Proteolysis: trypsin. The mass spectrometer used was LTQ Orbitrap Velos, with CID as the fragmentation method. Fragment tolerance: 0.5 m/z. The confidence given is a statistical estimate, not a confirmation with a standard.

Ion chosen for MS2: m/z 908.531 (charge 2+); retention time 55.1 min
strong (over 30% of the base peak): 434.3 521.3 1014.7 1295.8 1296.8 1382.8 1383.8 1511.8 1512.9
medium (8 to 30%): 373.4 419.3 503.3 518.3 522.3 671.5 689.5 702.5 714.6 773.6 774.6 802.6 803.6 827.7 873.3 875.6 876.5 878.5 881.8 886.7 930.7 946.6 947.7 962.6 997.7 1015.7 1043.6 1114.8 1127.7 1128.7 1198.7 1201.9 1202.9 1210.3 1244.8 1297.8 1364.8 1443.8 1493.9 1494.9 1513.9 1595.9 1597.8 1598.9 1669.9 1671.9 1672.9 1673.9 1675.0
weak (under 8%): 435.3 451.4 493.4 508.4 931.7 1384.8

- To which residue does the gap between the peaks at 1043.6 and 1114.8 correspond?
  The gap comes to 71.2. The residue that fits is alanine (A), residue mass 71.0.

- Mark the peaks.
  373.4 y3+ +VVR, 702.5 y6+ +SLE, 773.6 y7+ +A, 886.7 y8+ +L, 1014.7 y9+ +Q, 1127.7 y10+ +I, 1198.7 y11+ +A, 1295.8 y12+ +P, 1382.8 y13+ +S, 434.3 b1+ +[iTRAQ8plex]-E, 521.3 b2+ +S, 689.5 b4+ +PA, 802.6 b5+ +I, 930.7 b6+ +Q, 1043.6 b7+ +L, 1114.8 b8+ +A, 1443.8 b11+ +SLE, 503.3 b2-H2O+, 671.5 b4-H2O+, 493.4 a2+, 435.3 b1+ M+1, 522.3 b2+ M+1, 803.6 b5+ M+1, 931.7 b6+ M+1, 1015.7 y9+ M+1, 1128.7 y10+ M+1, 1296.8 y12+ M+1, 1383.8 y13+ M+1

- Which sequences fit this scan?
  [iTRAQ8plex]-ESPAIQLASLEVVR (0.90)

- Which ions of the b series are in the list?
  b1, b2, b4, b5, b6, b7, b8 and b11.

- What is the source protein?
  HEAT repeat containing 5A (Heatr5a, A0ABK0LG41, Rattus norvegicus), residues 1630 to 1643; the same sequence is also encoded elsewhere (other genes: 1).

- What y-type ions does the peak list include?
  y3, y6, y7, y8, y9, y10, y11, y12 and y13.

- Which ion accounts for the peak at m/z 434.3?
  mz=434.3; ion=b1+; description=the first residue (E), charge 1+